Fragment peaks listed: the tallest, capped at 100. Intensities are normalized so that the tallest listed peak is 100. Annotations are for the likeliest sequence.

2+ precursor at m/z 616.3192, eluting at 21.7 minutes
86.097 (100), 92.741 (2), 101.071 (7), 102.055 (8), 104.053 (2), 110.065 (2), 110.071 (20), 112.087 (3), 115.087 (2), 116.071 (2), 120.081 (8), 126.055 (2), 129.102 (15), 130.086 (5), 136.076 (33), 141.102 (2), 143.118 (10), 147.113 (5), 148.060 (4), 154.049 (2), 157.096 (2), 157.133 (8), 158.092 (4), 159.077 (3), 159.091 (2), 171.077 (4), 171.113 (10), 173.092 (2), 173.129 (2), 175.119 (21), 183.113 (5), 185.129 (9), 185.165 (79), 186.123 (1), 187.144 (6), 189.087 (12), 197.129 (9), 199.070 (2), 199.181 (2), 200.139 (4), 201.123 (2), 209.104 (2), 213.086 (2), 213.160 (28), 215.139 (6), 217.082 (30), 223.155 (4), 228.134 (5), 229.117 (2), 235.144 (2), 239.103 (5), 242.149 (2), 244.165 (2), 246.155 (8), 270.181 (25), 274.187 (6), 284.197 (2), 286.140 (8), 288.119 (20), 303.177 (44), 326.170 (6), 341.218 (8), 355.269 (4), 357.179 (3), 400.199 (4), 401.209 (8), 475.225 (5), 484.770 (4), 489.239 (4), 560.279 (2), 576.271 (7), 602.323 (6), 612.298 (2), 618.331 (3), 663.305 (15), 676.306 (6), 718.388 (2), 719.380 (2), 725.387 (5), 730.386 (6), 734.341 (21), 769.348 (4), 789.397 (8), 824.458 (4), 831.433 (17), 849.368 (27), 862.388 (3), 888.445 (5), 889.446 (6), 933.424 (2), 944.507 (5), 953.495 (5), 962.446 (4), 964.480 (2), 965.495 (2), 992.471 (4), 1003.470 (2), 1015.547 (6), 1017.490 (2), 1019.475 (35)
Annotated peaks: Imm-L/I = 86.097 | b2 = 217.082 | y1 = 175.119 | b3 = 288.119 | y7 = 831.433 | a2 = 189.087 | Imm-E = 102.055 | b4 = 401.209 | y2 = 246.155 | Imm-Q = 101.071 | y6 = 730.386 | y5 = 602.323 | y9 = 1015.547 | b7-H2O = 725.387 | y8 = 944.507 | y4 = 489.239 | y1-NH3 = 158.092 | Imm-R-NH3 = 112.087 | y6-NH3²⁺ = 357.179 | b6-H2O = 612.298 | b2-H2O = 199.070
Candidate: SEALTQLNEAR - 99%
Calculated mass: 1230.6204 Da
Intensity explained: 31%
Bond coverage: 8 of 10
Measured neutral mass: 1230.624 Da
Residues whose order the peaks leave open: S1-E2, N8-E9

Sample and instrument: Proteolysis was carried out with trypsin. Instrument | Q Exactive.